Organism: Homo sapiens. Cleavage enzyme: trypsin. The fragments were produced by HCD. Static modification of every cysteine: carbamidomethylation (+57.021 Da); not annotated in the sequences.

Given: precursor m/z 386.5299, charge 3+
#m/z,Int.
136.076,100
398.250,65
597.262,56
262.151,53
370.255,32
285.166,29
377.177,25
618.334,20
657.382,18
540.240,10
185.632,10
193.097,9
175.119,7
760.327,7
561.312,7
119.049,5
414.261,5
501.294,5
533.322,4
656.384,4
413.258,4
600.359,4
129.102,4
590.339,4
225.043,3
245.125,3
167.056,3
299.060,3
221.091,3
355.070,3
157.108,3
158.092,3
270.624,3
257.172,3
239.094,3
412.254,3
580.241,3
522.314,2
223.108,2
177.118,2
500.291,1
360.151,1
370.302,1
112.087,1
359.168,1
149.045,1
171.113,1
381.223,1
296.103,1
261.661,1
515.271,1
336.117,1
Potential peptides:
#1 RQIYGYDSR - confident, 99%
PTMs: none
Theoretical neutral mass: 1156.5625 Da
Error: +4.6 ppm
Share of listed intensity explained: 83%
Source protein: Serine protease 23 (PRSS23, O95084)
Organism: Homo sapiens
Measured neutral mass: 1156.568 Da
Stretches of unproven order: R1-Q2
Assignments:
112.087,immonium R-17
136.076,immonium Y
157.108,y1-18
158.092,y1-17
175.119,y1
193.097,internal-YG-28
221.091,internal-YG
245.125,y2-17
257.172,a2
262.151,y2
270.624,y4^2+
285.166,b2
336.117,internal-GYD
359.168,y3-18
360.151,y3-17
370.255,a3
377.177,y3
381.223,b3-17
398.250,b3
533.322,a4
540.240,y4
561.312,b4
580.241,y5-17
590.339,a5
597.262,y5
618.334,b5
760.327,y6